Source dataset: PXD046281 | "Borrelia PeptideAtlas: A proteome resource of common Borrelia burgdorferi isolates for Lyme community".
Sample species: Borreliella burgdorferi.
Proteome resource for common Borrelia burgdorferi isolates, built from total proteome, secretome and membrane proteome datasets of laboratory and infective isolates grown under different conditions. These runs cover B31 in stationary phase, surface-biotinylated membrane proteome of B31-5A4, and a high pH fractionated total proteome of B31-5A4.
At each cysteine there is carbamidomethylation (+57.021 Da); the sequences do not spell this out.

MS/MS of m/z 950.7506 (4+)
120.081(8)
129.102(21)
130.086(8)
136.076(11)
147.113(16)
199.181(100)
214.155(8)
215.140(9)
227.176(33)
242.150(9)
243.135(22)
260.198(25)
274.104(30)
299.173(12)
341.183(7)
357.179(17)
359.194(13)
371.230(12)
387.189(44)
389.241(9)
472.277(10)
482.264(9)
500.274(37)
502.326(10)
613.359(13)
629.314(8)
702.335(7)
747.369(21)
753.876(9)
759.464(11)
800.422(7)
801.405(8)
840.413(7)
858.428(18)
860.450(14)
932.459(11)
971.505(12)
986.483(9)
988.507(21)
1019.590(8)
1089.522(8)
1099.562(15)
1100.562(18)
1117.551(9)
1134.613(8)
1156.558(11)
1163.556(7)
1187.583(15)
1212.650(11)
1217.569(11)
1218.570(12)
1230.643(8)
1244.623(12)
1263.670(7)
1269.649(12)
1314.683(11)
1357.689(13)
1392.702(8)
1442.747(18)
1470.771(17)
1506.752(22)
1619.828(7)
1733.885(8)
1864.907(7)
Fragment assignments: 147.113 -> y1 +K, 260.198 -> y2 +I, 389.241 -> y3 +E, 502.326 -> y4 +I, 759.464 -> y6 +KE, 1019.590 -> y8 +LM[Oxidation], 1134.613 -> y9 +D, 1263.670 -> y10 +E, 1392.702 -> y11 +E, 1506.752 -> y12 +N, 753.876 -> y12^2, 1619.828 -> y13 +L, 1733.885 -> y14 +N, 988.507 -> y16^2 +IE, 227.176 -> b2 +II, 500.274 -> b5 +SDA, 613.359 -> b6 +I, 1314.683 -> b12, 1470.771 -> b14 +VG, 129.102 -> y1-H2O, 130.086 -> y1-NH3, 371.230 -> y3-H2O, 1442.747 -> y12-CH4SO, 801.405 -> y13-H2O^2, 858.428 -> y14-H2O^2, 1100.562 -> y18-NH3^2, 482.264 -> b5-H2O, 199.181 -> a2, 472.277 -> a5, 214.155 -> int. IQ-CO, 215.140 -> int. LE-CO, 242.150 -> int. IQ, 243.135 -> int. LE, 274.104 -> int. SDA, 299.173 -> int. GIQ, 357.179 -> int. IEN, 387.189 -> int. ISDA
Assignment: IISDAILESDKEVGIQIIENLNEEDLM[Oxidation]KEIEIK
Posterior probability: 99%
Elemental formula: C165H279N39O60S
Monoisotopic mass: 3798.9700 Da
Share of listed intensity explained: 70%
Bond coverage: 18 of 32
Neutral mass: 3798.973 Da